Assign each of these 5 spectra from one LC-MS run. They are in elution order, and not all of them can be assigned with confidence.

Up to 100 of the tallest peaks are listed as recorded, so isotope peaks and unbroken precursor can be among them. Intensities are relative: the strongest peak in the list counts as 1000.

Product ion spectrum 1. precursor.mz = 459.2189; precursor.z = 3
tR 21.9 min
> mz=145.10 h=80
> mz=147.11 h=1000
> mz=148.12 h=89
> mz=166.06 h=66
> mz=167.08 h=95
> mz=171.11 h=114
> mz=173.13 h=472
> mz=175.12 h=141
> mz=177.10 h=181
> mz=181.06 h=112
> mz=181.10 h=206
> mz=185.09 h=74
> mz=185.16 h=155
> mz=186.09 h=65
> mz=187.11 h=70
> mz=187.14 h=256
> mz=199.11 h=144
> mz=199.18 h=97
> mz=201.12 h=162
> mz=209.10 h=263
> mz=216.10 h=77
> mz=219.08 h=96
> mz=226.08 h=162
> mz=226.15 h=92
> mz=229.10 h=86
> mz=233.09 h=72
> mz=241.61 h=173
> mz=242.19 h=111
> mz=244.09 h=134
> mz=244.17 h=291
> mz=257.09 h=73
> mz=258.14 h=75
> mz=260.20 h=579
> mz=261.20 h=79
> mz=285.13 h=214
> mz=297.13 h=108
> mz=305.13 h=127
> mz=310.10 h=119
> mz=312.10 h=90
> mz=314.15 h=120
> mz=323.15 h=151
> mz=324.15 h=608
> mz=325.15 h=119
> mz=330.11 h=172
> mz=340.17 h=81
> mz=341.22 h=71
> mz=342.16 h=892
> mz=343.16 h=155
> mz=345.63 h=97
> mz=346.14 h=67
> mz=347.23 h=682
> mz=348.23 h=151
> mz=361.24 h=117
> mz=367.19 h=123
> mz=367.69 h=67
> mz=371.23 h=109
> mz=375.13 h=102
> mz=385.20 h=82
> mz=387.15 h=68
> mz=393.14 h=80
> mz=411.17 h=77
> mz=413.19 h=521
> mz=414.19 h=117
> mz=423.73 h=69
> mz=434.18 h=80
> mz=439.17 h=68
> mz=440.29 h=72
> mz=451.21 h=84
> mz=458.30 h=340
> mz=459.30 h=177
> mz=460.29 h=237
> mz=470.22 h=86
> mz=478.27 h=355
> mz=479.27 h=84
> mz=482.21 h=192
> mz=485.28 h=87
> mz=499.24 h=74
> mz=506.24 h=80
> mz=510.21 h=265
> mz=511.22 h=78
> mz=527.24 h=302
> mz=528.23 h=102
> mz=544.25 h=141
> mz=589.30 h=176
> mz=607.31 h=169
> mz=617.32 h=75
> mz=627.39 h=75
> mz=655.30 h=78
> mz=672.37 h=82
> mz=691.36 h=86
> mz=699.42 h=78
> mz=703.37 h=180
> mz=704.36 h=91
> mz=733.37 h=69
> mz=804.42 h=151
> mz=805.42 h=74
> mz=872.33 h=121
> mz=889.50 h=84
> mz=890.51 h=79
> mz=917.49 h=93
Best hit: not identified

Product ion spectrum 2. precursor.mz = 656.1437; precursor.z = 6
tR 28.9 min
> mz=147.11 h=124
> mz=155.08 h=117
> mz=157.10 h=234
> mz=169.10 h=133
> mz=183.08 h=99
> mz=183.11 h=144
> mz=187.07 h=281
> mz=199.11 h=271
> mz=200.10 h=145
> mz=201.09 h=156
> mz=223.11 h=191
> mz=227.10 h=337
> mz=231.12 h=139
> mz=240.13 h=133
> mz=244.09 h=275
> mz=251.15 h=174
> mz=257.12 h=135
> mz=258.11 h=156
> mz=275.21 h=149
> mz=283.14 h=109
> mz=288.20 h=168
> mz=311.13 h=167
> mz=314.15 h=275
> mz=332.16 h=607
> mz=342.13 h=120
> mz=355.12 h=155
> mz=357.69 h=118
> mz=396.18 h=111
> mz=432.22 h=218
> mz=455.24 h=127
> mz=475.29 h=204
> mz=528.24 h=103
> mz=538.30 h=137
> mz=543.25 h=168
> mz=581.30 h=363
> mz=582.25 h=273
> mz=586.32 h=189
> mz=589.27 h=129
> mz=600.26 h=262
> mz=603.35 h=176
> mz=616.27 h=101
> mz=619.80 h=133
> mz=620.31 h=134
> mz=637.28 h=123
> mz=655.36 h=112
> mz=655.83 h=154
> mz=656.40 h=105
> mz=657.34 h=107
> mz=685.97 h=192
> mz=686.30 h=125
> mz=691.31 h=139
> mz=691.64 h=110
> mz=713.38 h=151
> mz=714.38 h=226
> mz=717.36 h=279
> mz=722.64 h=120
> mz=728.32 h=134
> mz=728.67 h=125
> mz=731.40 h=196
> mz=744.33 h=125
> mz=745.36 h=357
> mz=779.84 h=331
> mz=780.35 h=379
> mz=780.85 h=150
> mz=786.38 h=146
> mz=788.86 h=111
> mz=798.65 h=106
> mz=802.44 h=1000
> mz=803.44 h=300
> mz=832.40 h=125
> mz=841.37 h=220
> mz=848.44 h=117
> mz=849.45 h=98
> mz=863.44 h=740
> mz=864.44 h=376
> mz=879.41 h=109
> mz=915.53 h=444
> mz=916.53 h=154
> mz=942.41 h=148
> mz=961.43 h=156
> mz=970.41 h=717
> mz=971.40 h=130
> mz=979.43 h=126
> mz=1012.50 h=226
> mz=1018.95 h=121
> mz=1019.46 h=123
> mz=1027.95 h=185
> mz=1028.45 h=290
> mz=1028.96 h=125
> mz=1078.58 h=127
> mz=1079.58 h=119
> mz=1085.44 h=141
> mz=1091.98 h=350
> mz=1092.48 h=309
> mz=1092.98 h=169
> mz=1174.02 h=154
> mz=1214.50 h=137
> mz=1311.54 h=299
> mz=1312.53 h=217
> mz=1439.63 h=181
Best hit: unidentified

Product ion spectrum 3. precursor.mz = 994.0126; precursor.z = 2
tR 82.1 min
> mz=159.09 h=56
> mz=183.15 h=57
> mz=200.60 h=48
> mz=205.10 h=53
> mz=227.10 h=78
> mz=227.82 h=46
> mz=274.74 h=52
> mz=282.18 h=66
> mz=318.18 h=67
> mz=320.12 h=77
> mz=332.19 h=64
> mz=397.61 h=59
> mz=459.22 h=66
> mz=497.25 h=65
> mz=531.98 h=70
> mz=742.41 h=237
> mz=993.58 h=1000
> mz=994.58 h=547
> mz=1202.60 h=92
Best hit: ADFGLAPLPESFPALEGAGK
Confidence: about even, 60%
Not ruled out: something unlisted (about even, 40%)
Assignments: [(282.18, "internal LAP"), (318.18, "internal FGL"), (320.12, "internal DFG"), (332.19, "y4"), (742.41, "y8"), (1202.60, "y12")]

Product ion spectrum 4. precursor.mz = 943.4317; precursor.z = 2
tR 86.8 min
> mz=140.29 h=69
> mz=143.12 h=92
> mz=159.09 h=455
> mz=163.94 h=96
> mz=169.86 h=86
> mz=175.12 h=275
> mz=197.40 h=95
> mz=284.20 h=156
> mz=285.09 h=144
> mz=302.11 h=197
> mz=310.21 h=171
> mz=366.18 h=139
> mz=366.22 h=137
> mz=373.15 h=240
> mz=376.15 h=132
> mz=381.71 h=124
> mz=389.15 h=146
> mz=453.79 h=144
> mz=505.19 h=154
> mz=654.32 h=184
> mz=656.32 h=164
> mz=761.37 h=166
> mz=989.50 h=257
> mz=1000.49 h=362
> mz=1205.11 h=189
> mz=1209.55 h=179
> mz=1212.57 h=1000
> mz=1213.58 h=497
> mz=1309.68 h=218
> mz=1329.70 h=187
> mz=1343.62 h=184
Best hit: AVWDAMPDYEYLWAR
Confidence: highly likely, 85%
Not ruled out: something unlisted (less likely, 15%)
Elemental formula: C89H120N20O24S; Error: -0.9 ppm; Explained intensity: 51%; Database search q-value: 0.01; Order not fixed by the main ion series: A1-A5, P7-D8, Y9-A14
Assignments: [(143.12, "a2"), (159.09, "immonium W"), (175.12, "y1"), (373.15, "internal WDA"), (376.15, "internal PDY"), (505.19, "internal PDYE"), (1000.49, "y7"), (1212.57, "y9"), (1213.58, "y9 iso1"), (1343.62, "y10")]

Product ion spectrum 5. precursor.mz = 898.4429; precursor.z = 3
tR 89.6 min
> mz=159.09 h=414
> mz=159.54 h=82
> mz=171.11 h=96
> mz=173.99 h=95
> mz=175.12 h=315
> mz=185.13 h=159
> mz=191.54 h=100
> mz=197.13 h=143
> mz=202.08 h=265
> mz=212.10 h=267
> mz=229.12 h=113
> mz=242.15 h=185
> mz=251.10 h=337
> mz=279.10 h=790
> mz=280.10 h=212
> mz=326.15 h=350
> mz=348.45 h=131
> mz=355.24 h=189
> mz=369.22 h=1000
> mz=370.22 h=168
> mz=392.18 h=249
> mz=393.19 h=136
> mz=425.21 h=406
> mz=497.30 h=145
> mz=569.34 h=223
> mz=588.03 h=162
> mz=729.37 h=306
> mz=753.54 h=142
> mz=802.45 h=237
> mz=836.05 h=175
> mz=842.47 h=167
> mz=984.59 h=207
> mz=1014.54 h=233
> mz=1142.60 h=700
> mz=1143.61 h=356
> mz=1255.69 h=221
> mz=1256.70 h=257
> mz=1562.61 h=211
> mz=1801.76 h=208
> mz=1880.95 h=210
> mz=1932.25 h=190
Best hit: not identified

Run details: The sample was obtained from Madurella mycetomatis. Experimental condition: strain: MM55; material: mycelia; treatment: iron limitation; time: 7 days; medium: iron-deplete yeast nitrogen base with glucose and glutamine, pH 6.5; extract: SDS lysate, FASP tryptic digest. The digestion used trypsin. Acquisition: HCD on Q Exactive.